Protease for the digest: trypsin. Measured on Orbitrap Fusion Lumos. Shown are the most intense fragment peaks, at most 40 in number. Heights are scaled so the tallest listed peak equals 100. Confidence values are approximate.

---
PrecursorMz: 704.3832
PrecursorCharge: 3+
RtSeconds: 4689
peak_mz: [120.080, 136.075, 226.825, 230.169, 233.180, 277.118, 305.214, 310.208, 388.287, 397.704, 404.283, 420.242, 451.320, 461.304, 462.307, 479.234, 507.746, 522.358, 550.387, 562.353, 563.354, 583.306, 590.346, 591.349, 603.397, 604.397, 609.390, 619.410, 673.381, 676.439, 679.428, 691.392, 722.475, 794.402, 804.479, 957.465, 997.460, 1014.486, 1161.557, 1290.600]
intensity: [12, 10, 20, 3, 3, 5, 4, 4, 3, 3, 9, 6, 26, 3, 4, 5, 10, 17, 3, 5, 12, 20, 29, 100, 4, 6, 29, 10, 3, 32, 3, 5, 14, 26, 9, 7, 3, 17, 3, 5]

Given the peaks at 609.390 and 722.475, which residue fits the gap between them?
Gap 113.085: leucine or isoleucine (L/I), residue mass 113.084.

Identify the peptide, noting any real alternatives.
(tmtpro)-DYPNYGFEVISAK(tmtpro)
Est. probability: 99%

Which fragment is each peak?
120.080 = F immonium; 136.075 = Y immonium; 305.214 = cleaved tag; 420.242 = b1; 451.320 = y1; 522.358 = y2; 583.306 = b2; 609.390 = y3; 722.475 = y4; 794.402 = b4; 957.465 = b5; 997.460 = b6-17; 1014.486 = b6; 1161.557 = b7; 1290.600 = b8

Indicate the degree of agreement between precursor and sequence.
The calculated m/z comes out at 704.3817, for an error of +2.2 ppm.

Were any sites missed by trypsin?
Zero missed sites.

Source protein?
Uncharacterized protein (Bd3439, Q6MHU7), residues 88 to 100.

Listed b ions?
b1, b2, b4, b5, b6, b7 and b8.